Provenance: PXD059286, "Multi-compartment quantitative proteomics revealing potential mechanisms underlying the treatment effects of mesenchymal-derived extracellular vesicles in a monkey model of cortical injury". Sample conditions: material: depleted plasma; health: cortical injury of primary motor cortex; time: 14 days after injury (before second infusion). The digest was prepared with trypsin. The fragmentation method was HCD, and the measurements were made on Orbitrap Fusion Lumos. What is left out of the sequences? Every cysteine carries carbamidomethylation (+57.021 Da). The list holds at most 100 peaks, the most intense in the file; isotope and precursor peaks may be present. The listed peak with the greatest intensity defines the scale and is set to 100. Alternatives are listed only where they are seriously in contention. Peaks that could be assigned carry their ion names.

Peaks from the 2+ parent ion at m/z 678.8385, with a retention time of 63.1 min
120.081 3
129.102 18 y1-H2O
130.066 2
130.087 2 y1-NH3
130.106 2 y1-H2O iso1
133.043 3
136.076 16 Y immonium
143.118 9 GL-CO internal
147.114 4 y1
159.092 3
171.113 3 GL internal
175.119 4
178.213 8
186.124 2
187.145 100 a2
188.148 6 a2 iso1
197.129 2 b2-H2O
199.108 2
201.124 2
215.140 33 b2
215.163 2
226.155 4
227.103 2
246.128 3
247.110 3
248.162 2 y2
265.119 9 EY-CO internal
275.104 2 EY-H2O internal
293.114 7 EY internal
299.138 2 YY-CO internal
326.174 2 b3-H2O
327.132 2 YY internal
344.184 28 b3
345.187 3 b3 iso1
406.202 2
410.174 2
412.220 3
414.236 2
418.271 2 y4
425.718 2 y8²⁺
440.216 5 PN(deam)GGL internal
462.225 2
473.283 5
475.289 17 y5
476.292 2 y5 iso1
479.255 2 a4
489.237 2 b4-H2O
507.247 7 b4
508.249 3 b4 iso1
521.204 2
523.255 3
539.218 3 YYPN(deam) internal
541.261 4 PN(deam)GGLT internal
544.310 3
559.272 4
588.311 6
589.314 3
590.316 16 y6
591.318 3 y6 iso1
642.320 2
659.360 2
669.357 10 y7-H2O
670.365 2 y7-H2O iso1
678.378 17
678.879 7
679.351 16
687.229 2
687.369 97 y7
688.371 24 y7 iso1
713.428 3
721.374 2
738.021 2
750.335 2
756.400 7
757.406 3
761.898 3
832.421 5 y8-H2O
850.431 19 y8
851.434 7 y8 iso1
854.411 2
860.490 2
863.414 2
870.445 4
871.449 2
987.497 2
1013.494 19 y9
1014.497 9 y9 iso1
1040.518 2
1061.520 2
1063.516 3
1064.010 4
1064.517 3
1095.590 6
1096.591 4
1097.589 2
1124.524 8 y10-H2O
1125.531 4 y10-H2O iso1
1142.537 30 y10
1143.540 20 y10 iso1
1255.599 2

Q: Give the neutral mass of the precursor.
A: With 1.00728 as the proton mass, (m/z − 1.00728) × 2 = 1355.662 Da.

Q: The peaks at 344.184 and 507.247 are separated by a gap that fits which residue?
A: The gap comes to 163.063. The residue that fits is tyrosine (Y), residue mass 163.063.

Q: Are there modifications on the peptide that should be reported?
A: Yes, it bears deamidation on N7.

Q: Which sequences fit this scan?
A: TIEYYPN(deam)GGLTK
Certainty: confident, 99%
Lower-ranked matches: none in contention

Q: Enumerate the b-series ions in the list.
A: b2, b3 and b4.